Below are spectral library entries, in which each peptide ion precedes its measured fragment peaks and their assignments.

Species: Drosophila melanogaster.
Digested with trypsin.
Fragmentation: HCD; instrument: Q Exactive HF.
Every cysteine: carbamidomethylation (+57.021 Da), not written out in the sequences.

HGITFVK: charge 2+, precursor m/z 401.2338
56.39	3	?
56.40	3	?
56.41	4	?
56.42	4	?
56.44	4	?
56.46	3	?
56.47	3	?
56.48	8	?
56.48	8	?
56.48	4	?
56.49	3	?
56.51	4	?
56.53	3	?
58.63	3	?
58.64	3	?
58.65	3	?
58.71	5	?
58.71	7	?
58.72	3	?
58.72	3	?
58.73	3	?
58.75	3	?
58.75	3	?
61.00	3	?
61.01	3	?
61.08	4	?
61.08	5	?
61.09	4	?
61.10	3	?
61.11	3	?
61.13	4	?
61.15	3	?
63.60	4	?
63.61	5	?
66.28	3	?
70.07	11	?
72.08	98	V immonium
72.17	3	?
84.08	46	K-NH3 immonium
86.10	34	L/I immonium
110.07	100	H immonium
120.08	31	F immonium
129.10	58	y1-H2O
130.09	56	y1-NH3
136.08	3	?
147.11	73	y1
167.09	4	a2
195.09	23	b2
219.15	5	?
220.07	7	?
220.09	24	?
223.11	12	?
246.18	15	y2
272.16	8	int(GIT)
290.16	4	b3-H2O
308.17	12	b3
391.21	15	b4-H2O
409.22	13	b4
425.19	3	?
428.29	4	?
528.30	3	a5
538.28	14	b5-H2O
556.29	18	b5
664.40	3	?
Estimated probability: 0.99

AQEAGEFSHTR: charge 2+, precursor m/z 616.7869
86.10	23	?
89.07	38	?
118.41	6	?
129.10	30	?
130.09	9	?
138.05	5	?
147.11	42	?
154.33	4	?
163.77	5	?
166.05	8	?
175.12	60	y1
183.08	51	b2-NH3
187.11	29	?
200.10	71	b2
200.14	7	?
204.13	8	?
215.10	61	?
218.15	69	?
219.97	7	?
219.98	33	?
220.01	28	?
230.08	7	?
243.13	7	?
244.17	7	?
256.16	5	?
258.11	6	int(EAG)
260.20	36	?
271.17	21	?
274.43	5	?
275.17	16	?
276.17	6	y2
289.19	82	?
294.11	6	?
312.12	6	b3-NH3
312.19	5	?
328.19	92	?
329.14	28	b3
330.13	29	?
341.22	97	?
343.16	17	?
358.16	37	?
375.22	18	?
387.27	100	?
388.26	5	?
399.22	92	?
402.27	50	?
413.22	7	y3
442.27	6	?
470.26	18	?
471.26	6	?
500.25	23	y4
501.34	17	?
502.29	38	?
508.23	6	y9-H2O(2+)
556.30	5	?
572.75	9	y10-NH3(2+)
600.29	19	?
647.33	33	y5
776.36	7	y6
833.39	52	y7
834.38	22	?
904.43	64	y8
1015.45	6	y9-H2O
1033.47	74	y9
Estimated probability: 0.99

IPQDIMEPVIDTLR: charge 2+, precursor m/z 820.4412
120.08	71	?
129.10	23	?
130.09	6	?
136.08	30	?
147.11	9	?
159.09	6	?
167.08	5	?
171.11	6	?
173.13	6	?
175.12	29	y1
183.11	6	?
183.15	17	a2
185.09	5	?
186.12	5	?
197.13	6	int(PV)
201.12	19	?
211.14	8	b2
216.10	18	int(QD-CO)
217.14	23	int(IM-CO)
226.12	29	int(PQ)
228.14	5	?
242.15	8	?
244.09	8	int(QD)
245.13	7	int(IM)
278.12	5	?
278.15	16	?
298.14	5	?
302.76	6	?
303.18	5	?
341.15	47	int(PQD)
387.13	7	?
389.25	26	y3
424.65	16	?
426.24	6	a4
454.23	39	b4
458.17	15	?
539.31	6	?
571.26	26	?
585.28	7	int(PQDIM)
617.36	5	y5
714.31	6	int(PQDIME)
718.33	6	?
719.33	8	?
727.41	30	?
755.38	9	y13-NH3(2+)
759.61	6	?
763.89	21	y13(2+)
813.49	100	y7
846.38	7	?
875.46	5	?
893.46	37	?
942.53	45	y8
978.94	7	?
989.51	5	?
1073.57	64	y9
1078.51	5	?
1175.55	8	?
1186.64	22	y10
1206.55	7	?
1301.68	39	y11
1319.65	5	?
1395.64	22	?
1413.71	5	?
1429.72	23	y12
Estimated probability: 0.99

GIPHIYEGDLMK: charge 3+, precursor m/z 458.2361
102.06	2	E immonium
104.05	4	M immonium
110.07	20	H immonium
129.10	8	y1-H2O
130.09	8	y1-NH3
136.08	20	Y immonium
143.12	100	a2
143.13	2	?
147.11	12	y1
162.10	3	?
166.06	20	?
171.11	9	b2
175.12	1	?
183.15	6	int(IP-CO)
187.09	1	?
197.13	1	?
207.12	10	int(PH-CO)
211.14	2	int(IP)
215.14	2	?
219.45	16	?
223.16	10	int(HI-CO)
235.12	68	int(PH)
235.14	8	?
245.13	1	int(LM)
249.16	1	?
251.15	7	int(HI)
260.14	1	y2-H2O
278.15	10	y2
302.76	2	?
348.20	6	int(IPH)
391.24	9	y3
402.71	5	?
451.24	6	?
465.16	2	int(YEGD)
511.27	2	int(PHIY)
544.27	1	y9-H2O(2+)
546.29	1	?
553.27	14	y9(2+)
558.26	2	?
558.77	1	?
563.29	6	y5
578.25	2	?
601.80	6	y10(2+)
667.36	7	?
691.33	1	?
692.33	5	y6
697.32	1	?
715.32	1	?
794.36	1	?
804.41	1	?
812.35	7	?
828.39	1	?
855.39	20	y7
897.44	2	?
901.47	7	?
925.44	2	?
926.43	2	?
968.48	20	y8
Estimated probability: 0.99

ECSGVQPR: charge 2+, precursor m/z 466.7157
70.07	4	P immonium
70.26	3	?
72.08	15	V immonium
74.06	11	?
84.05	22	E-H2O immonium
84.08	6	?
86.10	14	?
88.04	6	?
101.07	12	Q immonium
102.06	13	a1
102.09	30	?
110.07	12	?
129.07	86	?
129.10	13	?
130.05	4	?
133.04	6	C(cam) immonium
136.08	12	?
145.06	4	int(SG)
147.08	15	?
147.11	5	?
154.05	3	?
157.06	4	?
173.09	3	?
175.07	20	?
175.12	17	y1
181.06	6	?
184.17	3	?
185.06	3	?
203.07	3	?
216.13	3	?
219.13	46	?
231.11	4	?
237.12	15	?
238.13	16	?
244.08	27	?
250.08	4	?
255.04	5	?
255.14	14	y2-NH3
262.08	3	a2
268.09	5	?
272.07	21	b2-H2O
272.17	72	y2
290.08	5	b2
302.75	3	?
307.10	5	?
307.14	9	?
325.11	5	?
341.09	5	?
359.10	4	b3-H2O
382.22	4	y3-H2O
383.20	5	y3-NH3
387.22	3	?
393.19	3	y7-H2O(2+)
398.11	22	?
400.23	51	y3
408.19	13	?
416.12	12	b4-H2O
450.74	3	?
487.20	4	?
499.30	16	y4
556.32	47	y5
571.25	5	?
643.35	100	y6
729.33	3	?
Estimated probability: 0.99

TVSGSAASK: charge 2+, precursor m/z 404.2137
56.46	2	?
56.48	1	?
56.51	1	?
56.52	1	?
56.59	1	?
56.61	2	?
56.63	1	?
56.64	2	?
56.67	2	?
56.71	1	?
56.77	1	?
56.81	1	?
58.96	1	?
60.05	1	S immonium
61.38	1	?
70.07	8	?
72.08	11	V immonium
74.06	18	a1
84.05	2	?
84.08	9	K-NH3 immonium
86.10	16	?
101.07	9	?
110.07	5	?
116.07	1	?
128.11	2	?
129.10	17	y1-H2O
130.09	7	y1-NH3
131.12	1	?
136.08	2	?
145.10	28	?
147.11	13	y1
156.08	1	?
157.10	1	?
159.08	2	int(SA)
173.09	15	?
173.13	100	a2
175.12	31	?
201.12	14	b2
216.13	2	y2-H2O
234.15	14	y2
249.63	3	?
255.15	3	?
274.14	2	?
285.12	2	?
289.16	1	?
305.18	5	y3
308.65	6	?
319.67	1	?
345.18	1	b4
356.16	2	?
361.19	2	?
367.19	2	?
372.68	2	?
374.17	2	?
385.21	1	?
386.20	5	?
387.19	17	?
401.17	1	?
450.22	1	?
463.25	1	y5
498.24	2	?
547.28	4	?
607.30	18	y7
634.30	4	?
Estimated probability: 0.99